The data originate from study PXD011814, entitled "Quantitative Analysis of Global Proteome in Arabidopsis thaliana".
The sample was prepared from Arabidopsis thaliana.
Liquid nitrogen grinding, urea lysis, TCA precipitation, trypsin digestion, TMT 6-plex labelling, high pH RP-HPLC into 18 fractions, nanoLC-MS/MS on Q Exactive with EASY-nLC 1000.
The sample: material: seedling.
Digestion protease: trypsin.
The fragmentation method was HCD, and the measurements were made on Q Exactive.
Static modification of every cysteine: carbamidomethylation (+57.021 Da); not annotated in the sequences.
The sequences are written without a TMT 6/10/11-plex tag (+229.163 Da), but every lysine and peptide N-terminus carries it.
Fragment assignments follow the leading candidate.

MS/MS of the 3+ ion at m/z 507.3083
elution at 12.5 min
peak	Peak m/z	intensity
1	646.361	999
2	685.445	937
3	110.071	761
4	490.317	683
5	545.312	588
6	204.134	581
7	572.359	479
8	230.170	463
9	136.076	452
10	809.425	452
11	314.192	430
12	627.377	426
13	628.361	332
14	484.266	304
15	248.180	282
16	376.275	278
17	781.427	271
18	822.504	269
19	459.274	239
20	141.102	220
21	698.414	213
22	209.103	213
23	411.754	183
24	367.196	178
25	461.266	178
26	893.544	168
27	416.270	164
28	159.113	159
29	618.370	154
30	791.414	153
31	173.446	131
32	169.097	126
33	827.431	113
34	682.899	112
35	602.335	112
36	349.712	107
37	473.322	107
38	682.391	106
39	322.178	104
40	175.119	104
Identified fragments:
376.275: y1 +K
490.317: y2 +N
627.377: y3 +H
314.192: y3^2
698.414: y4 +A
349.712: y4^2
459.274: b2 +QT
572.359: b3 +L
685.445: b4 +L
822.504: b5 +H
411.754: b5^2
893.544: b6 +A
209.103: internal-HA
110.071: imm H
230.170: intact tag
Top hit: QTLLHAHNK (very strong)
Chemical formula: C62[13C]8H116N18[15N]2O17
Theoretical neutral mass: 1518.9036 Da
Precursor error: -0.4 ppm
Bond coverage: 7 of 8
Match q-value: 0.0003
Precursor neutral mass: 1518.903 Da
Order not fixed by the main ion series: Q1-T2